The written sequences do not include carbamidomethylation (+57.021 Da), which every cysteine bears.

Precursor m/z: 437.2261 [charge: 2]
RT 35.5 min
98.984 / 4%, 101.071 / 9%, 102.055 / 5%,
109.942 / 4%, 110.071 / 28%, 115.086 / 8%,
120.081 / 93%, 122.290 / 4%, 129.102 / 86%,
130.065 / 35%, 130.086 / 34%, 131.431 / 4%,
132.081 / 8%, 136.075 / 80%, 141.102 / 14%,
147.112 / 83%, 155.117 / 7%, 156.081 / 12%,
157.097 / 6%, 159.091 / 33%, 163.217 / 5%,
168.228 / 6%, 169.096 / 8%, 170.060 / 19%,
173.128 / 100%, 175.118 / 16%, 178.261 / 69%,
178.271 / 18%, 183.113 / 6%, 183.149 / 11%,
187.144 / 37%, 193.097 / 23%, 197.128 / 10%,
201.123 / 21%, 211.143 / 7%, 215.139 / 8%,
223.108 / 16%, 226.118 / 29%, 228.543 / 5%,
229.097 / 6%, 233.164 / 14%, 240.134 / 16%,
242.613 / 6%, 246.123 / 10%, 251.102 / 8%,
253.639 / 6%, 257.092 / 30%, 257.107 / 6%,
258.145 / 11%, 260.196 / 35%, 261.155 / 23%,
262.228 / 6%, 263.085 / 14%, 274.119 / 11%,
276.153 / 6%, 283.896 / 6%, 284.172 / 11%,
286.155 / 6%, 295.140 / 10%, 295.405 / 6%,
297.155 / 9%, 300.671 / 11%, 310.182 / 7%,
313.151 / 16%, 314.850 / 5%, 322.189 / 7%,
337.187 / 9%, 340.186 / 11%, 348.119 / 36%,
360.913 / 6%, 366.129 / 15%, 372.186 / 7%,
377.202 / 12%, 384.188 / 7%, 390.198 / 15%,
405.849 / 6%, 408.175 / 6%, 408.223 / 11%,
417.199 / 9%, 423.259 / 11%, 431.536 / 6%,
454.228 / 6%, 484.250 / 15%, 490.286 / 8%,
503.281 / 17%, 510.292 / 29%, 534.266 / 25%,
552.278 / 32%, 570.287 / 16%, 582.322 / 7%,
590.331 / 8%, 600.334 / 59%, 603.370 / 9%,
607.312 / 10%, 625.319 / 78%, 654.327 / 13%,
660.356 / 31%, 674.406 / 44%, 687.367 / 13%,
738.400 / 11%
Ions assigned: 147.112: y1, 261.155: y2, 390.198: y3, 503.281: y4, 600.334: y5, 300.671: y5²⁺, 687.367: y6, 274.119: b2, 484.250: b4, 129.102: y1-H2O, 130.086: y1-NH3, 372.186: y3-H2O, 582.322: y5-H2O, 246.123: a2, 102.055: immonium E, 159.091: immonium W
Ranked matches:
* WSPLENK, very strong
Chemical formula: C40H60N10O12
Theoretical neutral mass: 872.4392 Da
Mass error: -1.8 ppm
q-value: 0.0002
From protein: Actin-related protein 2/3 complex subunit (ARPC1A, A0A2I3M6S4)
Precursor neutral mass: 872.438 Da
Stretches of unproven order: none
Probably mixed in: EKPAGSIDSYLK (3+), giving 258.145: b2, 260.196: y2, 423.259: y3, 510.292: y4, 570.287: b6, 625.319: y5, 738.400: y6

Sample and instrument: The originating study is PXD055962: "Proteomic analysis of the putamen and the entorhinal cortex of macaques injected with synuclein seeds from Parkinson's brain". Recorded for this sample: organism: Papio (baboon). The digest was prepared with trypsin. Instrument: Orbitrap Fusion Lumos (fragmentation by HCD).